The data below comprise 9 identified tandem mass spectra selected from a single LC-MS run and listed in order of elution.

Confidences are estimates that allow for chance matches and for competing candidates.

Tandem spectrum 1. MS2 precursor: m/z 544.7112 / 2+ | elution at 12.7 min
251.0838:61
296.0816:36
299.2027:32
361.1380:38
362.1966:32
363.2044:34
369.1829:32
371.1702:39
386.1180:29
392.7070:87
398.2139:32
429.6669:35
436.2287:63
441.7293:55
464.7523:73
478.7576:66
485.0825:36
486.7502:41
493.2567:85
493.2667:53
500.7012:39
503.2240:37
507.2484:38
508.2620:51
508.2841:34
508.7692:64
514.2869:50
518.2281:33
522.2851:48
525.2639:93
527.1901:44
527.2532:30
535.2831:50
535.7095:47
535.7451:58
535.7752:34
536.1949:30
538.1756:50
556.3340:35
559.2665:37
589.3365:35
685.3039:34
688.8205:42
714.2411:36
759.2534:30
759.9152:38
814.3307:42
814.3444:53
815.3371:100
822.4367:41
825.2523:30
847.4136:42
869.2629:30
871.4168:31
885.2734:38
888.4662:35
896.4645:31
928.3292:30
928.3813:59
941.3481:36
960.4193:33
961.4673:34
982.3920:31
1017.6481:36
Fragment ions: {"362.1966": "y4", "386.1180": "b3-H2O", "507.2484": "y5-H2O", "525.2639": "y5", "535.7095": "precursor-H2O²⁺", "536.1949": "precursor-NH3²⁺", "685.3039": "y6", "814.3444": "y7", "885.2734": "b7", "928.3813": "y8"}
Candidate sequences:
1. C(cam)NEC(cam)YGTGK	0.99
Precursor neutral mass: 1087.408 Da

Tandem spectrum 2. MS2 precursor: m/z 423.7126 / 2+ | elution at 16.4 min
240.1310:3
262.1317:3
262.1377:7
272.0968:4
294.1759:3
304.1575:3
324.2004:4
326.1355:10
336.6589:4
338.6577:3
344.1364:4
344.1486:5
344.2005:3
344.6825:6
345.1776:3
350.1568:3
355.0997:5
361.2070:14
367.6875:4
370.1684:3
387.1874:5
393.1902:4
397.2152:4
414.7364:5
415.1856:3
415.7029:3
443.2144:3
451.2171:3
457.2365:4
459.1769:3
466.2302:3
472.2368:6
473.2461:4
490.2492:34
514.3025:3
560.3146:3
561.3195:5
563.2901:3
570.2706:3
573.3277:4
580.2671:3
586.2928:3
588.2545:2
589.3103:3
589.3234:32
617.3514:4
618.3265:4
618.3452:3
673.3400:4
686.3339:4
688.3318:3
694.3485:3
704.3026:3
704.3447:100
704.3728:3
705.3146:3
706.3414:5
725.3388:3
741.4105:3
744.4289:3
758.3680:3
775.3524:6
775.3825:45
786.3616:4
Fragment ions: {"262.1377": "y2", "361.2070": "y3", "443.2144": "internal DVEV", "472.2368": "y4-H2O", "490.2492": "y4", "589.3234": "y5", "686.3339": "y6-H2O", "704.3447": "y6", "775.3825": "y7"}
Candidate sequences:
1. AADVEVDK	0.99
Precursor neutral mass: 845.411 Da

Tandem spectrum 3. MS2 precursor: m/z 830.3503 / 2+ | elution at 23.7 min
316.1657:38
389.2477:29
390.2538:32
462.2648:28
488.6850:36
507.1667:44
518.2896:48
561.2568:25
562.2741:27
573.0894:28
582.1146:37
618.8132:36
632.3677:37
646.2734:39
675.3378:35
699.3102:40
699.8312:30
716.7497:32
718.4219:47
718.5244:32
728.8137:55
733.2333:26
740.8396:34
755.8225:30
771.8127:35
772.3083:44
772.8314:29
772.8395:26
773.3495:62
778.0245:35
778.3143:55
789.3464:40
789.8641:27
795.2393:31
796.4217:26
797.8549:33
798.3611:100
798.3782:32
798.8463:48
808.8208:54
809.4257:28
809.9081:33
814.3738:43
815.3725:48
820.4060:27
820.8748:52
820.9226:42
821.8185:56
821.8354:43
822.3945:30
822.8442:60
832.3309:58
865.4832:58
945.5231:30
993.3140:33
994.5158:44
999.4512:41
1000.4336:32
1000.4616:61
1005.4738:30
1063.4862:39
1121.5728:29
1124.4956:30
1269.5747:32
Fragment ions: {"389.2477": "y3", "518.2896": "y4", "699.3102": "y11²⁺", "718.4219": "y6", "740.8396": "y12-CH4SO²⁺", "772.8395": "y12²⁺", "795.2393": "b6", "821.8354": "precursor-NH3²⁺", "865.4832": "y7", "994.5158": "y8", "1269.5747": "y10"}
Candidate sequences:
1. DM(ox)QDC(cam)EFTVENKK	0.99
Precursor neutral mass: 1658.686 Da

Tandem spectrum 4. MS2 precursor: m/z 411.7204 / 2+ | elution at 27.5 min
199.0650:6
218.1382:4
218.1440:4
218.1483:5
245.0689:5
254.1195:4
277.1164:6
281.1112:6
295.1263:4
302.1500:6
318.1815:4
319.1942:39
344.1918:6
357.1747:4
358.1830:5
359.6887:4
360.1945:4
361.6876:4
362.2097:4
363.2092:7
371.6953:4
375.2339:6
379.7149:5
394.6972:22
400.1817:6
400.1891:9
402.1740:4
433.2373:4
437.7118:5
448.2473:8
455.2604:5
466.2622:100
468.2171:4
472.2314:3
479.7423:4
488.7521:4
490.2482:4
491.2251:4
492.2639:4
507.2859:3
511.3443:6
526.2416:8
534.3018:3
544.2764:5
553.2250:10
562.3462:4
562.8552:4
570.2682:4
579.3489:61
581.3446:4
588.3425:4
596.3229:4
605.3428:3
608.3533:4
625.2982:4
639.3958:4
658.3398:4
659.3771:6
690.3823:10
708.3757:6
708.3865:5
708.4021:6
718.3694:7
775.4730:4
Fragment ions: {"218.1483": "y2", "319.1942": "y3", "357.1747": "b3", "448.2473": "y4-H2O", "466.2622": "y4", "579.3489": "y5", "690.3823": "y6-H2O", "708.3865": "y6"}
Candidate sequences:
1. NELFTAK	0.98
Precursor neutral mass: 821.426 Da

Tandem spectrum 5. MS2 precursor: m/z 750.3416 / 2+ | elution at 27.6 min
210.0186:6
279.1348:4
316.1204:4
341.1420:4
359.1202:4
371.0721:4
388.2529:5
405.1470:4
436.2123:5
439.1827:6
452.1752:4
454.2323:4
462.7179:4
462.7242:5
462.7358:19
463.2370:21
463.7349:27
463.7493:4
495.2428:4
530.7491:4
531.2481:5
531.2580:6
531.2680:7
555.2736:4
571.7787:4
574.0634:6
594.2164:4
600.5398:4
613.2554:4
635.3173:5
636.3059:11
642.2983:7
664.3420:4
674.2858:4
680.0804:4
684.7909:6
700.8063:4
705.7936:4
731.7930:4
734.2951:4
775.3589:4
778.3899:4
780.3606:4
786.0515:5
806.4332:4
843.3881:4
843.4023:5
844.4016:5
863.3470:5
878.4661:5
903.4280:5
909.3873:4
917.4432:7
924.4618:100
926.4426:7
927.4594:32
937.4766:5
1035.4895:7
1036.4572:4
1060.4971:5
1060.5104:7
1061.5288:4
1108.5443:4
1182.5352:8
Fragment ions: {"388.2529": "y3", "642.2983": "y10²⁺", "664.3420": "y5", "775.3589": "y6-NH3", "903.4280": "y7-NH3", "1035.4895": "y8", "1182.5352": "y9"}
Candidate sequences:
1. DTTFDQQM(ox)EQIK	0.90
Precursor neutral mass: 1498.669 Da

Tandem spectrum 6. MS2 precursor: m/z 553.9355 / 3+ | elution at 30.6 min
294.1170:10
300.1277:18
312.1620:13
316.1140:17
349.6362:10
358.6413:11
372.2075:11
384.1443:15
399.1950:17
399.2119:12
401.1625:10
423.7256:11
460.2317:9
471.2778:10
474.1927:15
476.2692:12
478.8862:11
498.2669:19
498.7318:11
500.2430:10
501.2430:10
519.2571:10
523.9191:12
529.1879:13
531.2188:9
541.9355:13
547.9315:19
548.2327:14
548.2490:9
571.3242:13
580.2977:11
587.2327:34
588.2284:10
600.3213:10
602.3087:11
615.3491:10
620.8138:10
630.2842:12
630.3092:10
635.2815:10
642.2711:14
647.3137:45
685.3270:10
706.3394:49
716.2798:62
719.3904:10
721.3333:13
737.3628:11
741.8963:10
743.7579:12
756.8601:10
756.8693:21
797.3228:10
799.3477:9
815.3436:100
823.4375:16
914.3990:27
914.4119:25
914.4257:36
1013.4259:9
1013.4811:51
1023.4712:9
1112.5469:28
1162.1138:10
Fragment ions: {"294.1170": "y4²⁺", "300.1277": "internal GNQ", "349.6362": "y5-H2O²⁺", "358.6413": "y5²⁺", "399.1950": "internal GNQV", "498.7318": "y8-NH3²⁺", "531.2188": "b5-NH3", "547.9315": "precursor-H2O³⁺", "548.2490": "b5", "587.2327": "y4", "620.8138": "y10²⁺", "630.2842": "b6-NH3", "647.3137": "b6", "706.3394": "y12²⁺", "716.2798": "y5", "756.8693": "y13²⁺", "797.3228": "y6-H2O", "815.3436": "y6", "914.4119": "y7", "1013.4811": "y8", "1112.5469": "y9"}
Candidate sequences:
1. FTGNQVVVVEC(cam)DHR	0.99
Precursor neutral mass: 1658.785 Da

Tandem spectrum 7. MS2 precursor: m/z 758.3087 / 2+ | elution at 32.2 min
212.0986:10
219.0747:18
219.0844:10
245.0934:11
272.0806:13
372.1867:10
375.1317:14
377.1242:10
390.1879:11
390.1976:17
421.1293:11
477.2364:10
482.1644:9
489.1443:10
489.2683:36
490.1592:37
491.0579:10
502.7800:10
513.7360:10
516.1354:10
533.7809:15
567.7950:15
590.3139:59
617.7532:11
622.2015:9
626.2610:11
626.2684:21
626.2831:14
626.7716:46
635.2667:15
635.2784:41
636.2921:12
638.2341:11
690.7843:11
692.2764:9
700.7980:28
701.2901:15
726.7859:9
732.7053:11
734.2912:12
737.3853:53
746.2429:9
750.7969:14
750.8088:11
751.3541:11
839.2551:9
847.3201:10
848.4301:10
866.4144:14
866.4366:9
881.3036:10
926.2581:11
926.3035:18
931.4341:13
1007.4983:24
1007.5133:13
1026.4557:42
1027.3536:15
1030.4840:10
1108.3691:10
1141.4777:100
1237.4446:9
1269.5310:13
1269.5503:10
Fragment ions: {"372.1867": "y3-H2O", "375.1317": "b3", "390.1976": "y3", "477.2364": "internal EFTV", "489.2683": "y4", "490.1592": "b4", "513.7360": "y8²⁺", "590.3139": "y5", "626.2684": "y10-H2O²⁺", "626.7716": "y10-NH3²⁺", "635.2784": "y10²⁺", "692.2764": "y11-NH3²⁺", "700.7980": "y11²⁺", "737.3853": "y6", "848.4301": "y7-H2O", "866.4144": "y7", "926.3035": "b7", "1026.4557": "y8", "1027.3536": "b8", "1141.4777": "y9", "1237.4446": "b10-H2O", "1269.5503": "y10"}
Candidate sequences:
1. DMQDC(cam)EFTVENK	0.99
Precursor neutral mass: 1514.603 Da

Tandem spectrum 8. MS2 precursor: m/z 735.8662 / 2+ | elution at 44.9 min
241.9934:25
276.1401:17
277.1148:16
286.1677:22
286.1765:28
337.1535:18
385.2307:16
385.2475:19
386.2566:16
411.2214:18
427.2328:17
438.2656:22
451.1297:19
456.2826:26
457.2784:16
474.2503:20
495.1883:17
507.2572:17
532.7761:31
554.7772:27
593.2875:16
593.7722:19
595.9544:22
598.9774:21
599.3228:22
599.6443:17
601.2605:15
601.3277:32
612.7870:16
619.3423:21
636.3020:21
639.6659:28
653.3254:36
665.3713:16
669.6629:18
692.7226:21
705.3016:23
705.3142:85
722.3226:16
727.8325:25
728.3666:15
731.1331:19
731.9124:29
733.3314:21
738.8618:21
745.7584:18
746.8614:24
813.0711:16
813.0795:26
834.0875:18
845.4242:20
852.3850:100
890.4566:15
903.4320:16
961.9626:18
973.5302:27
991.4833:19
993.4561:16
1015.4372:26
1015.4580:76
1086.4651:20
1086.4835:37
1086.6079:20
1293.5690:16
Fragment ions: {"286.1765": "b3", "385.2475": "b4", "438.2656": "b5-H2O", "456.2826": "b5", "593.2875": "y10²⁺", "601.3277": "b6-H2O", "619.3423": "b6", "705.3142": "y6", "852.3850": "y7", "1015.4580": "y8", "1086.4835": "y9"}
Candidate sequences:
1. TAIVAYFDENATR	0.90
Precursor neutral mass: 1469.718 Da

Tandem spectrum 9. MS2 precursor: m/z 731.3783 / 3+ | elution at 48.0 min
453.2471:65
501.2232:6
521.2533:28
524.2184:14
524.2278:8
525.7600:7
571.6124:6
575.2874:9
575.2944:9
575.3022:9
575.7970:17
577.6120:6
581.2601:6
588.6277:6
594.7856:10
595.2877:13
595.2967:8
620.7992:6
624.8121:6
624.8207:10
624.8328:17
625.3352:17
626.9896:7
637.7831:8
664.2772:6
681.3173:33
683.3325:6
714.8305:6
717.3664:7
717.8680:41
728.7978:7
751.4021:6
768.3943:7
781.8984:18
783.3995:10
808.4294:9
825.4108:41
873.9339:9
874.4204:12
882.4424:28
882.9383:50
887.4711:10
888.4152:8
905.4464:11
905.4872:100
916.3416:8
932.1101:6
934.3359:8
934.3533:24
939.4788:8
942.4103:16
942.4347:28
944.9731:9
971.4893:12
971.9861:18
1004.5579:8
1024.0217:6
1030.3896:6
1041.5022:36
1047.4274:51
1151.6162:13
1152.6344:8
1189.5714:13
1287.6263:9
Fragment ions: {"453.2471": "y9²⁺", "521.2533": "b9²⁺", "594.7856": "b10²⁺", "595.2877": "b10²⁺ 13C", "681.3173": "b6", "751.4021": "y7", "808.4294": "y8", "887.4711": "y9-H2O", "905.4872": "y9", "942.4347": "b8", "971.4893": "y18²⁺", "971.9861": "y18²⁺ 13C", "1004.5579": "y10", "1041.5022": "b9", "1151.6162": "y11", "1287.6263": "b11"}
Candidate sequences:
1. HIIDSDFNVFVPGHGPVVDK	0.90
Precursor neutral mass: 2191.113 Da

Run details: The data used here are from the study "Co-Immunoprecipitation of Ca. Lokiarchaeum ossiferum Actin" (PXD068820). Sample organism: Candidatus Lokiarchaeum ossiferum. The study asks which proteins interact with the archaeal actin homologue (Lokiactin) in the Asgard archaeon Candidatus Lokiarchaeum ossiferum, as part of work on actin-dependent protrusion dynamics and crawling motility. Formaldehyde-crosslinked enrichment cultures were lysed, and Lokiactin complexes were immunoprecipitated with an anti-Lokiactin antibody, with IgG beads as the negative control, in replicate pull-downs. The digest was prepared with trypsin. The experiment used timsTOF HT as its mass spectrometer.